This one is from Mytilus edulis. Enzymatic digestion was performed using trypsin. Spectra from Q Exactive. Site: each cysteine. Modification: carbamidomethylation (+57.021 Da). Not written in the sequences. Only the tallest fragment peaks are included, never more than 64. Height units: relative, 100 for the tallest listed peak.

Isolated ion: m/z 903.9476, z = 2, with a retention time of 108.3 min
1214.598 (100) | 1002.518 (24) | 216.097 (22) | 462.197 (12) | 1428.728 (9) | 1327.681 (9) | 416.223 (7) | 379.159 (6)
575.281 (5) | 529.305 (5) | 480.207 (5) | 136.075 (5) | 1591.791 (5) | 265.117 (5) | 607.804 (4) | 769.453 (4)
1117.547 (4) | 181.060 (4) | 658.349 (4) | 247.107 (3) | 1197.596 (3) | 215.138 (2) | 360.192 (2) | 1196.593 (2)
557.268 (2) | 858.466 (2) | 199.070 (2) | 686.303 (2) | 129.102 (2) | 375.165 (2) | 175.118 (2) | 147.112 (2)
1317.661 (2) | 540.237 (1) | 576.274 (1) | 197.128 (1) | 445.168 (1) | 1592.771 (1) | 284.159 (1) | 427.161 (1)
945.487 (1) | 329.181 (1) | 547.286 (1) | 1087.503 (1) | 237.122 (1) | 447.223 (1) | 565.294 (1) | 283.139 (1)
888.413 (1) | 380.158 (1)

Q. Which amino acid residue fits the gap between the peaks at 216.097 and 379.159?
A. gap=163.062; residue=tyrosine (Y); residue mass=163.063

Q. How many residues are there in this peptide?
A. The peptide is 17 residues long.

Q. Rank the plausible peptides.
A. SQYTLPDGSSIELGPSR
Assignment confidence: very high, 99%

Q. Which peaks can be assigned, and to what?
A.
  136.075 Imm-Y
  175.118 y1
  197.128 internal TL-H2O
  199.070 b2-NH3
  215.138 internal TL
  216.097 b2
  237.122 internal YT-CO
  247.107 internal YT-H2O
  265.117 internal YT
  379.159 b3
  416.223 y4
  462.197 b4-H2O
  480.207 b4
  529.305 y5
  575.281 b5-H2O
  607.804 y12++
  658.349 y6
  858.466 y8
  1002.518 y10
  1117.547 y11
  1196.593 y12-H2O
  1214.598 y12
  1327.681 y13
  1428.728 y14
  1591.791 y15